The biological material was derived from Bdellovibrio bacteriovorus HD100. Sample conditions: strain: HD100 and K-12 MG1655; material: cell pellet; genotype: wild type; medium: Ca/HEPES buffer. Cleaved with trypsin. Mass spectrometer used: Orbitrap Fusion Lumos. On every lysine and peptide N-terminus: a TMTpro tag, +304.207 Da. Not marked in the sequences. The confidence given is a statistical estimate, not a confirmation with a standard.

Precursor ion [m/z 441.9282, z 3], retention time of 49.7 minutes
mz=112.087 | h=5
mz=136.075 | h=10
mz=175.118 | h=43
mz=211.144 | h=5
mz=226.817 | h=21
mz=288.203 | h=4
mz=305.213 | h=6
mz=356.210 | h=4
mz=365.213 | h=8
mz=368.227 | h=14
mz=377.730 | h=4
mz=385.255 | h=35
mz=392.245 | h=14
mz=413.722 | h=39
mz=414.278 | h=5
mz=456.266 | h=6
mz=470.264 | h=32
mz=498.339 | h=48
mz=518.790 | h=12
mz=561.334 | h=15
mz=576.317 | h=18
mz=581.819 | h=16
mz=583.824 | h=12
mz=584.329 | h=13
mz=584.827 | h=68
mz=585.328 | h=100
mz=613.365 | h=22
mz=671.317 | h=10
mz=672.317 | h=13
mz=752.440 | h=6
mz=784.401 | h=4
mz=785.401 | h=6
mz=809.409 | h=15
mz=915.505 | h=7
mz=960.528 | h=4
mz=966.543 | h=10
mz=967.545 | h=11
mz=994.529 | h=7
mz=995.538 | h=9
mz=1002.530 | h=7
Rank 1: SYRDLPLR
Certainty: almost certain, 99%
Mods: only the fixed ones
Elemental formula: C53[13C]7H99N15[15N]2O16
Precursor error: -0.3 ppm
Share of listed intensity explained: 47%
Backbone bonds with an ion: 6 of 7
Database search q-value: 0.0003
Observed mass: 1322.763 Da
Residues whose order the peaks leave open: Y2-R3
Ion assignments:
112.087	Imm-R-NH3
136.075	Imm-Y
175.118	y(1)
211.144	internal LP
288.203	y(2)
305.213	tag ion
356.210	b(3)++
368.227	y(3)-NH3
385.255	y(3)
392.245	b(1)
413.722	b(4)++
470.264	b(5)++
498.339	y(4)
518.790	b(6)++
613.365	y(5)
752.440	y(6)-NH3
809.409	b(4)-NH3
915.505	y(7)-NH3